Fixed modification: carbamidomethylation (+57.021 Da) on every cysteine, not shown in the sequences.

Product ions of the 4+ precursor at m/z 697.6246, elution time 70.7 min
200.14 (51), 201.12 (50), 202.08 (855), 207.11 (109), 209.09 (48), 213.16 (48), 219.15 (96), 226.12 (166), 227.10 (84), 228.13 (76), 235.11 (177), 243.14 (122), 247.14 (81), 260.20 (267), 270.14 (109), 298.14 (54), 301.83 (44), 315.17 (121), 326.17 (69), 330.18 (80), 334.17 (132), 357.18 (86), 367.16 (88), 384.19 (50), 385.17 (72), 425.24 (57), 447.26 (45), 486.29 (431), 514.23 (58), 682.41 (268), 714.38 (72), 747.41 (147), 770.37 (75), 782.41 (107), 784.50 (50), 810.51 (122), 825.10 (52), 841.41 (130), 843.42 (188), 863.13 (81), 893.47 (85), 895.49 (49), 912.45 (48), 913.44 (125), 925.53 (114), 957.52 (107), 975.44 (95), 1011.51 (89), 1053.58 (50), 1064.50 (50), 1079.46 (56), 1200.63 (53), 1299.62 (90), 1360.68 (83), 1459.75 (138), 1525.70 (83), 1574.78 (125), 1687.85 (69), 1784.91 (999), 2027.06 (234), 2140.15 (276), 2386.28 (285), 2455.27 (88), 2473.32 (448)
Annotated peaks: 260.20 [y2]; 486.29 [y4]; 682.41 [y6]; 810.51 [y7]; 925.53 [y8]; 1053.58 [y9]; 1360.68 [y11]; 1459.75 [y12]; 1574.78 [y13]; 1687.85 [y14]; 1784.91 [y15]; 2027.06 [y17]; 2140.15 [y18]; 2386.28 [y20]; 2473.32 [y21]; 825.10 [y21^3]; 202.08 [b2]; 315.17 [b3]; 843.42 [b22^3]; 2455.27 [y21-H2O]; 298.14 [b3-NH3]; 384.19 [b4-H2O]; 385.17 [b4-NH3]; 200.14 [internal-NL-CO]; 201.12 [internal-LS]; 207.11 [internal-SF-CO]; 209.09 [internal-PE-H2O]; 213.16 [internal-VL]; 219.15 [internal-FV-CO]; 227.10 [internal-PE]; 228.13 [internal-NL]; 235.11 [internal-SF]; 243.14 [internal-NK]; 247.14 [internal-FV]; 326.17 [internal-PLD]; 334.17 [internal-SFV]; 425.24 [internal-PLDV]; 447.26 [internal-LSFV]
Interpretation: SNLSFVLNKPLDVCFQDKPVPEIK (99%)
Calculated mass: 2786.4677 Da
Error: +0.6 ppm
Bond coverage: 16 of 23
Source protein: L-arabinitol 4-dehydrogenase (SMACR_01577, A0A8S9A1I1)
Location: 7-30
Order not fixed by the main ion series: S1-N2, F5-V6, N8-K9, C14-F15, P19-V20, P21-E22, I23-K24

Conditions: The sample analysed here came from Sordaria macrospora. Sample details: strain: R19027 (wild type); genotype: wild type; genome: PRJNA391581; material: mycelium; time: 7 days; medium: BMM liquid medium; method: trypsin digestion, pH 8. Protease used: trypsin.